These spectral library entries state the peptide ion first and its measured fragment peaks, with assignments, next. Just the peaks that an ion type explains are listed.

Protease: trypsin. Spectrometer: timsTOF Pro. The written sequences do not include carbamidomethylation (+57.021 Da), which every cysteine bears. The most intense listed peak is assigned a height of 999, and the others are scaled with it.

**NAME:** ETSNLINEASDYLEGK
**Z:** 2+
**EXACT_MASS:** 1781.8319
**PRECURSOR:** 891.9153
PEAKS
[300.119 73] b3-H2O
[333.173 256] y3
[414.154 418] b4-H2O
[428.244 186] y4-H2O
[432.166 360] b4
[446.254 321] y4
[527.237 261] b5-H2O
[528.222 241] b5-NH3
[545.250 697] b5
[609.317 227] y5
[630.339 138] a6
[640.321 397] b6-H2O
[641.302 186] b6-NH3
[658.332 289] b6
[724.341 198] y6
[772.370 159] b7
[776.867 125] y14++
[811.376 633] y7
[818.878 88] y15-NH3++
[882.407 339] y8
[901.419 117] b8
[954.438 221] b9-H2O
[1011.457 321] y9
[1125.489 999] y10
[1238.573 532] y11
Certainty: 0.99